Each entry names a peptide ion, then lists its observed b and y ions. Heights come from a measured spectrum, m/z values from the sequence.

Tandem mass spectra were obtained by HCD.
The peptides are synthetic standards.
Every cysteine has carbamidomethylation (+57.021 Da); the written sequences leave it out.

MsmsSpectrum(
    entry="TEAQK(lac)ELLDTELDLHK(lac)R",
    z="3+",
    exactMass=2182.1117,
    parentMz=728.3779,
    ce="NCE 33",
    mzs=[175.12, 231.10, 256.65, 302.13, 313.19, 370.71, 375.24, 430.19, 512.29, 542.29, 599.81, 625.38, 630.31, 656.35, 712.89, 740.40, 777.41, 853.49, 877.47, 941.50, 977.02, 982.53, 1083.58, 1198.61, 1311.69, 1424.77, 1553.82],
    intensities=[511, 1000, 65, 195, 127, 71, 220, 103, 393, 193, 211, 366, 106, 288, 288, 499, 373, 556, 312, 71, 90, 310, 481, 777, 356, 222, 115],
    annotation=["y1", "b2", "y3++", "b3", "y4++", "y5++", "y2", "b4", "y3", "y8++", "y9++", "y4", "b5", "y10++", "y11++", "y5", "y12++", "y6", "y13++", "y14++", "y15++", "y7", "y8", "y9", "y10", "y11", "y12"]
)

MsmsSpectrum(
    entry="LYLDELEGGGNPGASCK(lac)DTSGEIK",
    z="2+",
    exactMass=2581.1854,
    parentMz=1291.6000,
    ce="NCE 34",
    mzs=[147.11, 277.15, 446.26, 533.29, 634.34, 949.48],
    intensities=[294, 1000, 459, 384, 521, 376],
    annotation=["y1", "b2", "y4", "y5", "y6", "y8"]
)

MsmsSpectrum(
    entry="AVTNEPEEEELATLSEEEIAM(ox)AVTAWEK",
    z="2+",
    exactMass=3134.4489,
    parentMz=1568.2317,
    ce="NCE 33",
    mzs=[147.11, 171.11, 276.16, 386.20, 462.23, 515.25, 533.27, 634.32, 733.39, 804.43, 951.46, 1022.50, 1264.62, 1609.74],
    intensities=[186, 186, 267, 141, 500, 545, 373, 1000, 318, 247, 198, 531, 164, 335],
    annotation=["y1", "b2", "y2", "b4", "y3", "b5", "y4", "y5", "y6", "y7", "y8", "y9", "y11", "y14"]
)

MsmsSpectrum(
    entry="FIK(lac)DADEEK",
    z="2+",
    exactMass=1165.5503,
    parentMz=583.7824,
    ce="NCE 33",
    mzs=[147.11, 261.16, 276.16, 405.20, 461.28, 591.26, 706.29, 906.41, 1019.49],
    intensities=[461, 59, 65, 86, 61, 232, 450, 1000, 127],
    annotation=["y1", "b2", "y2", "y3", "b3", "y5", "y6", "y7", "y8"]
)